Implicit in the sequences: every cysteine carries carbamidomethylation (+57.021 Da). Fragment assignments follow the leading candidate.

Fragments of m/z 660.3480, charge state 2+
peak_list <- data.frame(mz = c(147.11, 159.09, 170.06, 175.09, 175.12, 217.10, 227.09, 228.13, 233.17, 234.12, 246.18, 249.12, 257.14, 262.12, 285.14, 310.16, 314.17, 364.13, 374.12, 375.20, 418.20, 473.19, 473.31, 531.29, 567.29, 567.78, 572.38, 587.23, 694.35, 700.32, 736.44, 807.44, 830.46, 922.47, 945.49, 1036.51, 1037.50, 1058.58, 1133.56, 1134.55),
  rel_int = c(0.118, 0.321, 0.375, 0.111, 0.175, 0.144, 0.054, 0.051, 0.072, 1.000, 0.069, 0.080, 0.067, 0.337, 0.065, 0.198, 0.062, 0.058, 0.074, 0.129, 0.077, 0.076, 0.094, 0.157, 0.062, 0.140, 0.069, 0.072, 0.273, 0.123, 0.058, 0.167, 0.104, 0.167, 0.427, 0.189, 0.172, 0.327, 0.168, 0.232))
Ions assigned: a2 = 234.12 | y8 = 945.49 | b2 = 262.12 | y9 = 1058.58 | b3 = 375.20 | y1 = 147.11 | y7 = 830.46 | y4 = 473.31 | internal DEEV = 473.19 | internal DEE = 374.12 | y5 = 572.38 | y2 = 246.18
Likeliest peptide: NFIDEEVNIVK - secure
Elemental formula: C59H94N14O20
Calculated monoisotopic mass: 1318.6769 Da
Error: +3.5 ppm
Backbone bonds with an ion: 7 of 10
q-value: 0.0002
Observed mass: 1318.681 Da
Stretches of unproven order: N1-F2, N8-I9
Likely interfering peptide: WPNDLYLQDR (2+, m/z 660.32): y1 = 175.12 | y3 = 418.20 | y4 = 531.29 | y5 = 694.35 | y6 = 807.44 | y7 = 922.47 | y8 = 1036.51 | y9 = 1133.56

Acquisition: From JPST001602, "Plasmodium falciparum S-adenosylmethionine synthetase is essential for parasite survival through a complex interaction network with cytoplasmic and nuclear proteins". Conditions of this sample: organism: Plasmodium falciparum; strain: NF54; extract: streptavidin pull-down of biotinylated proteins; method: nanoLC-MS/MS Orbitrap Exploris 480 DDA positive mode. The peptides result from digestion with trypsin. The spectra were recorded with HCD fragmentation.